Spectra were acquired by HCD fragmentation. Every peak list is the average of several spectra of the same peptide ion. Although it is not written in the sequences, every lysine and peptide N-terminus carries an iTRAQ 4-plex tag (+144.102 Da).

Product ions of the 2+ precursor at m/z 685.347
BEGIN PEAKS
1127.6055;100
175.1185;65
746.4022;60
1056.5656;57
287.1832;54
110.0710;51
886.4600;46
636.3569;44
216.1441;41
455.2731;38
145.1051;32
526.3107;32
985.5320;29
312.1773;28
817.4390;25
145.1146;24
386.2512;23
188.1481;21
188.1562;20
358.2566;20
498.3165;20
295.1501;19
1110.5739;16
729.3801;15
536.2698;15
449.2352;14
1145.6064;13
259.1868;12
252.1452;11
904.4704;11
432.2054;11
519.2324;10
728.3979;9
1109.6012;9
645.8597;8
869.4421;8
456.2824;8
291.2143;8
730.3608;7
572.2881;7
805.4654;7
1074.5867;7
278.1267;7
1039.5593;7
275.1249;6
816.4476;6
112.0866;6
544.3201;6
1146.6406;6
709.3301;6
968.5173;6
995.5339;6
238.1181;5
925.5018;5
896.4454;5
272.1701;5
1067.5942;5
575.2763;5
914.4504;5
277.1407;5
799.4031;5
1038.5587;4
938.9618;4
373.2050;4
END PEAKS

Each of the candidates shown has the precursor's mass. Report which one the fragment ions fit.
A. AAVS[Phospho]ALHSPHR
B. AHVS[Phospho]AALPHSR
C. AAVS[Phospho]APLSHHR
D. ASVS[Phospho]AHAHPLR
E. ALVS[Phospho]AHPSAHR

Choose C, AAVS[Phospho]APLSHHR. Number of matched b and y ions: 7 for A, 2 for B, 9 for C, 2 for D and 3 for E.

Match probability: 99%
Matched peaks: imm. H 110.07 | imm. R-NH3 112.09 | y1 175.12 | a1 188.15 | b1 216.14 | a2 259.19 | int. HH 275.12 | b2 287.18 | y2-NH3 295.15 | y2 312.18 | a3 358.26 | b3 386.25 | y3-NH3 432.21 | y3 449.24 | b4-H3PO4 455.27 | b4-H3PO4 iso1 456.28 | b5-H3PO4 526.31 | y4 536.27 | int. PLSHH 572.29 | p-H3PO4^2+ 636.36 | y6-H2O 728.40 | y6-NH3 729.38 | y6 746.40 | y7 817.44 | y8-H3PO4 886.46 | y9-H3PO4 985.53 | y10-H3PO4 1056.57